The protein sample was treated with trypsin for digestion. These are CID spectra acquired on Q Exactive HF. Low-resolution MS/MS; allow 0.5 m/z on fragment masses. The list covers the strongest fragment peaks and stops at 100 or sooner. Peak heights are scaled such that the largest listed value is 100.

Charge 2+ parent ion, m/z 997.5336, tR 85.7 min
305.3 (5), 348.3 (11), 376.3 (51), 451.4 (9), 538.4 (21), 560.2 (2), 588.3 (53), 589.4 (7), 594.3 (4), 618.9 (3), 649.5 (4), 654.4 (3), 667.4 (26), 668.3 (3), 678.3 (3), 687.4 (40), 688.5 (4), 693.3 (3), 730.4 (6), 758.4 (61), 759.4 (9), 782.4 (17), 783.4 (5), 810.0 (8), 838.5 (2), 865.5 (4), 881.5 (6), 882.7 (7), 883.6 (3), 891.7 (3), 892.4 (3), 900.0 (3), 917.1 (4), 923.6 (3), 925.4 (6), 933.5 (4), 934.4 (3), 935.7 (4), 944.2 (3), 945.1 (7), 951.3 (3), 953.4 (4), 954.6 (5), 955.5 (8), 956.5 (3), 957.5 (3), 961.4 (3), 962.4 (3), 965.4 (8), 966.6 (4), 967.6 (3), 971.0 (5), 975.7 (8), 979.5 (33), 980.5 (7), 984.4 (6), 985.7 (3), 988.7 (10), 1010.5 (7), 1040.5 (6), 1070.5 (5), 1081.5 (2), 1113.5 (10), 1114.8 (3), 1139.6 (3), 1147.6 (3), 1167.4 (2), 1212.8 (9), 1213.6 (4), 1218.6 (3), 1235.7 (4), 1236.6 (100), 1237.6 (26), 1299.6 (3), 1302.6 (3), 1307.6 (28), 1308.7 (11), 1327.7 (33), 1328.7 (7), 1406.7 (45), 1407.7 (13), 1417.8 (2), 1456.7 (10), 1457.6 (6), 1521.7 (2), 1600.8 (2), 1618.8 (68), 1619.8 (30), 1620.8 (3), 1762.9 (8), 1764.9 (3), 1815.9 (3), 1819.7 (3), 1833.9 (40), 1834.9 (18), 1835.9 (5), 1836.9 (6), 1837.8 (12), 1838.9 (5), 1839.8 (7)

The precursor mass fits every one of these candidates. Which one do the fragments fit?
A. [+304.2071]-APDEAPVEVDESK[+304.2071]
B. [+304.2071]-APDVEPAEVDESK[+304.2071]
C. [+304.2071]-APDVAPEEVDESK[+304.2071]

Option: C; peptide: [+304.2071]-APDVAPEEVDESK[+304.2071].

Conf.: high, 99%
Peak identities: y8 at 1236.6, y12 at 1618.8, b5 at 758.4, b3 at 588.3, b1 at 376.3, y10 at 1406.7, b4 at 687.4, b10 at 1327.7, y12+i at 1619.8, y9 at 1307.6, y8+i at 1237.6, y3 at 667.4, y2 at 538.4, y4 at 782.4, y10+i at 1407.7, y9+i at 1308.7, a1 at 348.3, p-H2O(2+) at 988.7, b8 at 1113.5, b11 at 1456.7, y1 at 451.4, b9 at 1212.8, b5+i at 759.4, y12(2+) at 810.0, y6 at 1010.5, b10+i at 1328.7, b3+i at 589.4, y5 at 881.5, b7 at 984.4, b11+i at 1457.6, a5 at 730.4, y4+i at 783.4, b4+i at 688.5, b9+i at 1213.6, y8-H2O at 1218.6, y9(2+) at 654.4, y3+i at 668.3, y8(2+) at 618.9, y7 at 1139.6, y12-H2O at 1600.8, y11 at 1521.7